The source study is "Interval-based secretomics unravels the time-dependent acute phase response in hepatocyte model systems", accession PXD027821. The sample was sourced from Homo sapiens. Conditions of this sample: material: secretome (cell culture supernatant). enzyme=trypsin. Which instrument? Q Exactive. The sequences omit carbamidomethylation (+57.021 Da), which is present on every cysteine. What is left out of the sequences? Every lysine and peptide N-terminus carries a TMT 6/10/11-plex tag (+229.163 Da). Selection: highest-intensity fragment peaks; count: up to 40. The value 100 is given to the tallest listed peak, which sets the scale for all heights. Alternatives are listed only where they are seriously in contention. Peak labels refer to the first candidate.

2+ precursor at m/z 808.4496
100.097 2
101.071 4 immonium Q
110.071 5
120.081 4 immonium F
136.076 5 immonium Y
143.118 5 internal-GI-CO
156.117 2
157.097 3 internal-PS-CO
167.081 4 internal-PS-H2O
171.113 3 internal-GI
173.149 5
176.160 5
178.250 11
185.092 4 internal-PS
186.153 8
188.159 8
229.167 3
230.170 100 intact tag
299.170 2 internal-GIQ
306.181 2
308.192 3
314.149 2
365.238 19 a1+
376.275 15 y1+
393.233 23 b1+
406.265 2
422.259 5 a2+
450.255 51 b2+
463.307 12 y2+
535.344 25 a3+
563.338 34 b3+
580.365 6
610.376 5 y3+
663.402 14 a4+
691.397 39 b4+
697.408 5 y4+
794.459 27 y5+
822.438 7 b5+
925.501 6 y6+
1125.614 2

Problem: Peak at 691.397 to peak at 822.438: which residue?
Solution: For a gap of 131.041, the match is methionine (M), with residue mass 131.040.

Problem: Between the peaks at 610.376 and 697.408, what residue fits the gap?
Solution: The gap comes to 87.032. The residue that fits is serine (S), residue mass 87.032.

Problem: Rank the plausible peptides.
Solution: YGIQMPSFSK (prob. 99%)

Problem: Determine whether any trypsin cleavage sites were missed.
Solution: None were missed.

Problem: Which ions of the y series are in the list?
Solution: y1, y2, y3, y4, y5 and y6.

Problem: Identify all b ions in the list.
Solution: b1, b2, b3, b4 and b5.

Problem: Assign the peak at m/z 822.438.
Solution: m/z 822.438 is due to b5+, that is, the first 5 residues (YGIQM), charge 1+.